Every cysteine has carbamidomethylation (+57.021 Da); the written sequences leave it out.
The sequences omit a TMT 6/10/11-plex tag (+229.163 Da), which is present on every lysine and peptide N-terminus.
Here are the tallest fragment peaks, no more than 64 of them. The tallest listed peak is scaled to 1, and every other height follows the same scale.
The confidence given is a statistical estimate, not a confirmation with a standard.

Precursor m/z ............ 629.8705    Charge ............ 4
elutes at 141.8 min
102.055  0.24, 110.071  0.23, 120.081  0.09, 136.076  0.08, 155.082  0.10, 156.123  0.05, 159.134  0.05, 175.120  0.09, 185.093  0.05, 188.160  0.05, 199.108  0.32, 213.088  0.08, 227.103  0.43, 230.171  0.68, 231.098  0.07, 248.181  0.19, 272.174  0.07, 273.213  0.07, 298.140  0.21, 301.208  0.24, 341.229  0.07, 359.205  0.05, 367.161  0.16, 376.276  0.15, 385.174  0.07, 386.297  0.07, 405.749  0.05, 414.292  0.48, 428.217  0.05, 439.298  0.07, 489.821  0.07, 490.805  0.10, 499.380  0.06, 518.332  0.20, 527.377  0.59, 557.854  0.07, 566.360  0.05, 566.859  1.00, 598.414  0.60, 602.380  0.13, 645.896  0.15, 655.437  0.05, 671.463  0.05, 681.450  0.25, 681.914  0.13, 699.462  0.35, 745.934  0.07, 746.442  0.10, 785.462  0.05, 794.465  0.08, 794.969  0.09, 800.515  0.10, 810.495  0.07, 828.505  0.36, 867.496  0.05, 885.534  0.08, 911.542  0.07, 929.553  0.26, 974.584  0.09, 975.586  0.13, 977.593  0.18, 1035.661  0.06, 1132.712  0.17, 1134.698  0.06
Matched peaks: 102.06 (immonium E), 155.08 (internal PG), 199.11 (internal TP), 213.09 (internal TE-H2O), 227.10 (internal PE), 230.17 (intact tag), 231.10 (internal TE), 273.21 (a1), 298.14 (internal PEA), 301.21 (b1), 376.28 (y1), 385.17 (internal PEAS), 386.30 (a2), 414.29 (b2), 439.30 (y4 2+), 489.82 (y5 2+), 499.38 (a3), 518.33 (y6 2+), 527.38 (b3), 557.85 (y7-H2O 2+), 566.86 (y7 2+), 598.41 (b4), 602.38 (y8 2+), 645.90 (y9 2+), 671.46 (a5), 681.45 (b5-H2O), 699.46 (b5), 745.93 (y11 2+), 746.44 (y11 2+ M+1), 785.46 (y12-H2O 2+), 794.47 (y12 2+), 794.97 (y12 2+ M+1), 800.52 (a6), 810.50 (b6-H2O), 828.51 (b6), 911.54 (b7-H2O), 929.55 (b7), 1035.66 (y6), 1132.71 (y7)
Rank 1: ALLATETPEASAPGTSGKK, probability 99%
Modifications: only the fixed ones
Formula: C102[13C]12H193N24[15N]3O35
Monoisotopic mass: 2515.4466 Da
Matched intensity: 78%
Bond coverage: 15 of 18
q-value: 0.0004
Protein: Ribosomal L1 domain-containing protein 1 (Rsl1d1, Q8BVY0)
Measured neutral mass: 2515.453 Da
Residues the ladder does not order: E9-A10, S16-K18

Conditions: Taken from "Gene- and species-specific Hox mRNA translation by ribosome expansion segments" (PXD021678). The sample material stems from Mus musculus. The sample: strain: C3H/10T1/2; material: cell lysate; extract: 4xS1m aptamer RNA pulldown, RNase A eluate. Digestion enzyme: trypsin. How were the spectra acquired? On LTQ Orbitrap Elite, using HCD.